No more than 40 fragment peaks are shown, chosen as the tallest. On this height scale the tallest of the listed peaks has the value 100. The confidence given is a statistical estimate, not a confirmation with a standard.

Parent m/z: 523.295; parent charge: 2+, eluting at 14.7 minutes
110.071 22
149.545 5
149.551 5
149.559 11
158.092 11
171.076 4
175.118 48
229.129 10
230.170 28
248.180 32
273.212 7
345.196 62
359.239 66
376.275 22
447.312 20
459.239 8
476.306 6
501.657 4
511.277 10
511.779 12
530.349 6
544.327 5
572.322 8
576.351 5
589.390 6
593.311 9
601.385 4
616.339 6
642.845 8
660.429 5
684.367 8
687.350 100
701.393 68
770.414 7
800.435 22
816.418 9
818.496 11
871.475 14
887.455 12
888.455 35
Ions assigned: y1 +R 175.118 | y3 +LA 359.239 | y6 +NLD 701.393 | b1 +(+229.16)-N(+0.98) 345.196 | b2 +N 459.239 | b3 +L 572.322 | b4 +D 687.350 | b5 +L 800.435 | b6 +A 871.475 | y1-NH3 158.092 | y2-NH3 229.129 | y6-NH3 684.367 | a3 544.327 | whole tag 230.170
Sequence: (+229.16)-N(+0.98)NLDLAR
Posterior probability: 99%
PTMs: a TMT 6/10/11-plex tag on the N-terminus and deamidation on N1; Molecular formula: C41[13C]4H77N12[15N]O15; Matched intensity: 62%; Bond coverage: 6 of 6; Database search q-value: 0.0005; Taxon: Chaetomium thermophilum

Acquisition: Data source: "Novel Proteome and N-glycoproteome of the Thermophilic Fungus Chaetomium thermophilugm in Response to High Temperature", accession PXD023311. Sample source (organism): Thermochaetoides thermophila. Recorded for this sample: strain: CGMCC 3.17990; material: mycelium; medium: CCM medium; time: 3 days growth; temperature: 30, 50 and 55 °C mixed in one TMT set; fraction: 6. The protease here was trypsin. Spectra were acquired by HCD fragmentation; the instrument was Q Exactive Plus.